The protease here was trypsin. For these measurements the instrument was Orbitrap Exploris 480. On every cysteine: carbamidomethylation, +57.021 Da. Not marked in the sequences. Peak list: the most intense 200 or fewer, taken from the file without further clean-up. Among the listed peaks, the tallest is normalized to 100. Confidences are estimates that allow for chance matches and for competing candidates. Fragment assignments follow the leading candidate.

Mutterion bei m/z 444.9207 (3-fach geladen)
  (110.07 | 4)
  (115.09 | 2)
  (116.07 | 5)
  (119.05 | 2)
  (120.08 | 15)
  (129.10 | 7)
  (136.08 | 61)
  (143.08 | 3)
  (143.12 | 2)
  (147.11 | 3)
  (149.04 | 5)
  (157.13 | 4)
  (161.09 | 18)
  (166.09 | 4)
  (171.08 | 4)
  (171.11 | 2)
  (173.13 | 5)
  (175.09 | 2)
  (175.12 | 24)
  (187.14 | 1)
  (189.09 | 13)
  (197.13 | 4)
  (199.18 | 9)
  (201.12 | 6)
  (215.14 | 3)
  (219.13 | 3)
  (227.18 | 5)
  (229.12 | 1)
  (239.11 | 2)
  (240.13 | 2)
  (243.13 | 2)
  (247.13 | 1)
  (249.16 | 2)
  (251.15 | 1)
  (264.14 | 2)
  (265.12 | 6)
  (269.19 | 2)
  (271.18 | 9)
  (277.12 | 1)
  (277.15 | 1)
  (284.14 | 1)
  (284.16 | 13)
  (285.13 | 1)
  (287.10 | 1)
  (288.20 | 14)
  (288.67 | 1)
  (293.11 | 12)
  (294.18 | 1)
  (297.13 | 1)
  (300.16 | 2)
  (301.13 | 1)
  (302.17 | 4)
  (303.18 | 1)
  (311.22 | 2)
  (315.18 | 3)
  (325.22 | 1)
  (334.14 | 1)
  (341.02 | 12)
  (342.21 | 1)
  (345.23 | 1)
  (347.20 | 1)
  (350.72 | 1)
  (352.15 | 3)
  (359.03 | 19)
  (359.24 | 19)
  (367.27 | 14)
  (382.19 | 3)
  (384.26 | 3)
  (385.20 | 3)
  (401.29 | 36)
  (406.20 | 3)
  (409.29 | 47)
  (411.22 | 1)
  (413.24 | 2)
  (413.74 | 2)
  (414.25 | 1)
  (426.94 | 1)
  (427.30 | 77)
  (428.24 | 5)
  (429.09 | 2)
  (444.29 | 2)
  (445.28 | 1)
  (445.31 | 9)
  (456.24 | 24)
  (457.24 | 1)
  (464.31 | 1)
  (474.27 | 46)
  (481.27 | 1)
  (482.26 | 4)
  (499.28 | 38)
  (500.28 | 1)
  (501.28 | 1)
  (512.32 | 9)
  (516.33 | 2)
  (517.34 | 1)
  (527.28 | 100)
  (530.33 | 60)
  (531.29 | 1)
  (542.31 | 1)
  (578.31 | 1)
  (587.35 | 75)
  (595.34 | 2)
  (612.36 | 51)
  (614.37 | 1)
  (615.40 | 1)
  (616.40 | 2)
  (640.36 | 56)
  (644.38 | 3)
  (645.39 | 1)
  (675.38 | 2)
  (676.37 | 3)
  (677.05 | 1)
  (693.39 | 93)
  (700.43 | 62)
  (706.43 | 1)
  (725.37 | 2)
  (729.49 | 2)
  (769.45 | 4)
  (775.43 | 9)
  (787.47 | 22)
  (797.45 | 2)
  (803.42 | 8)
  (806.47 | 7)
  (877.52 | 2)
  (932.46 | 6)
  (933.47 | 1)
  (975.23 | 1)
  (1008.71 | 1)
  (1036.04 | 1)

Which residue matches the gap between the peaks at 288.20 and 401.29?
The two peaks differ by 113.09; this matches leucine or isoleucine (L/I), residue mass 113.08.

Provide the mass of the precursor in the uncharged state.
That works out to 1331.740 Da: (m/z − 1.00728) × 3.

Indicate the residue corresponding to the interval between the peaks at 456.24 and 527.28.
A gap of 71.04 fits alanine (A), residue mass 71.04.

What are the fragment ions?
  527.28 b5
  693.39 y5
  136.08 immonium Y
  530.33 y4
  640.36 b6
  612.36 a6
  499.28 a5
  401.29 y3
  175.12 y1
  456.24 b4
  288.20 y2
  293.11 internal-YE
  512.32 y4-H2O
  271.18 y2-NH3
  775.43 a7
  199.18 internal-II-CO
  803.42 b7
  806.47 y6
  932.46 b8
  265.12 internal-YE-CO
  227.18 internal-II
  428.24 a4
  406.20 internal-IYE
  143.08 internal-AA
  215.14 internal-EI-CO
  384.26 y3-NH3
  676.37 y5-NH3
  385.20 b3
  243.13 internal-EI
  264.14 b5(2+)
  115.09 internal-AA-CO
  249.16 internal-IY-CO
  877.52 y7
  675.38 y5-H2O
  347.20 y5(2+)
  457.24 b4+i
  531.29 y9-H2O(2+)
  277.15 internal-IY
  500.28 a5+i
  933.47 b8+i

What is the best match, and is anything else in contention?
{"RPMAAIYEIIR": "confident"}

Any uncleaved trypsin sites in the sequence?
Count: 0.

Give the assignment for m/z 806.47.
Identity of m/z 806.47: y6 - the last 6 residues (IYEIIR), charge 1+.

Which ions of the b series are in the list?
b3, b4, b5, b6, b7 and b8.